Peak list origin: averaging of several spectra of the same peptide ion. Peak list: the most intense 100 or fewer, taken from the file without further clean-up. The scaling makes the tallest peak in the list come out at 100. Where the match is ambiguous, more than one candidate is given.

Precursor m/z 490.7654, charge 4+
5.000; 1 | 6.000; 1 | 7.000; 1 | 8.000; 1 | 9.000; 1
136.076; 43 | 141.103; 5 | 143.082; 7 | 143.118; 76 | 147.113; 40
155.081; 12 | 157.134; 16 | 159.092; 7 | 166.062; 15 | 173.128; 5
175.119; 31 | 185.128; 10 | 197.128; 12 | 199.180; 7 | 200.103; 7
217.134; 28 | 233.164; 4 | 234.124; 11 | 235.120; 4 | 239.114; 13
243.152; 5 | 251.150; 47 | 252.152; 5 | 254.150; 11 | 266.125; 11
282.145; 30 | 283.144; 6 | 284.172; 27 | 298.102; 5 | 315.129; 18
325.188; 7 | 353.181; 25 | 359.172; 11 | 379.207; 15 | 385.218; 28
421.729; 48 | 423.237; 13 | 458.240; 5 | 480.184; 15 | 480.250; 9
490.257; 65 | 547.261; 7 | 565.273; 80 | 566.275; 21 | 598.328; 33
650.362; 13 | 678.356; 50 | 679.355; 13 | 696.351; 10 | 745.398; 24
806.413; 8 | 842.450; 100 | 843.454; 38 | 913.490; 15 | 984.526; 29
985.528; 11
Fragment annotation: y1 147.113; y2 284.172; y3 385.218; y5 598.328; y6 745.398; y7 842.450; y7^2 421.729; y8 913.490; y9 984.526; b2 251.150; b3 379.207; b5 565.273; b6 678.356; b7 806.413; b5-H2O 547.261; b9-NH3^2 480.250; a6 650.362; internal AA 143.082; internal QA 200.103; internal TH 239.114; internal HQ 266.125; internal QEG 315.129; internal PFN 359.172; internal PFNV 458.240; internal PFNVTH 696.351; b2 13C 252.152; b5 13C 566.275; b6 13C 679.355; y7 13C 843.454; y9 13C 985.528
Proposed sequence: LHQEGIQAVAAPFNVTHK
Probability correct: 99%
Alternatives: nothing close
Mods: none
Formula: C88H138N26O25
Calculated monoisotopic mass: 1959.0326 Da
Cleavages seen: 13 of 17
Order not shown by the fragments: L1-H2, E4-G5, A8-V9, N14-V15

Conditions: Sample origin: Escherichia coli. Fragmented by HCD.